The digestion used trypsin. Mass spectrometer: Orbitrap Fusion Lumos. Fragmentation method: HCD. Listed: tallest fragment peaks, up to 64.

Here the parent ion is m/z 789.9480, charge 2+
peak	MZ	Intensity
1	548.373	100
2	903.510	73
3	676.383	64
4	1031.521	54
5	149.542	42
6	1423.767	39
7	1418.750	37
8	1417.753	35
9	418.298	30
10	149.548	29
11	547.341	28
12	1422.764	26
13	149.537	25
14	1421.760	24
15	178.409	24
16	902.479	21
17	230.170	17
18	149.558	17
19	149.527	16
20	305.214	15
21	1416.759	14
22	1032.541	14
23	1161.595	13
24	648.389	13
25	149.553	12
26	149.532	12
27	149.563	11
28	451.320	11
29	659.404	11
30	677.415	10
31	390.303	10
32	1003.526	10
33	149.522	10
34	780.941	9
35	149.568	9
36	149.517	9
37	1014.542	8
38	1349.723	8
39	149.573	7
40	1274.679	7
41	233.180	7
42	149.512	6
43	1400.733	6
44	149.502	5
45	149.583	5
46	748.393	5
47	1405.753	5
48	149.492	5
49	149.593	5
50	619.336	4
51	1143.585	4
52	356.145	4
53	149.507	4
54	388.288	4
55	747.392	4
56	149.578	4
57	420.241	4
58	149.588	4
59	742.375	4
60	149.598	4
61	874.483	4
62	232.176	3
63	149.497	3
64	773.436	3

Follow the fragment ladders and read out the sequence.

Precursor at m/z 789.9480 and 2+, hence neutral mass 1577.881 Da.

y series, C-terminal residue first, counted from water plus a proton (19.018):
y1 451.320: +432.302 = K(+304.21)
y2 548.373: +97.053 = P
y3 677.415: +129.042 = E
y5 903.510: +226.095 = a gap, perhaps E + P
y7 1161.595: +258.085 = a mass that would fit E + E
Between the last y ion and the whole peptide (MH+): 417.29 = L/I with the terminal +304.21

b fragments, read from the N-terminus, starting with one proton (1.007):
b1 418.298: +417.291 = L/I with the terminal +304.21
b2 547.341: +129.043 = E
b3 676.383: +129.042 = E
b4 773.436: +97.053 = P
b5 902.479: +129.043 = E
b6 1031.521: +129.042 = E
Gap between the last b ion and the whole peptide (MH+, less water): 529.36 = a gap, perhaps K(+304.21) + P

The spectrum is assigned to (+304.21)-LEEPEEPK(+304.21), calculated mass 1577.880 Da. Note that the steps do not separate L from I.

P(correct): 99%
Peak labels:
* 451.320 = y1+ +K(+304.21)
* 548.373 = y2+ +P
* 677.415 = y3+ +E
* 903.510 = y5+ +PE
* 1161.595 = y7+ +EE
* 418.298 = b1+ +(+304.21)-L
* 547.341 = b2+ +E
* 676.383 = b3+ +E
* 773.436 = b4+ +P
* 902.479 = b5+ +E
* 1031.521 = b6+ +E
* 659.404 = y3-H2O+
* 1014.542 = y6-H2O+
* 1143.585 = y7-H2O+
* 390.303 = a1+
* 648.389 = a3+
* 874.483 = a5+
* 1003.526 = a6+
* 780.941 = p-H2O++
* 356.145 = internal-EEP
* 305.214 = whole tag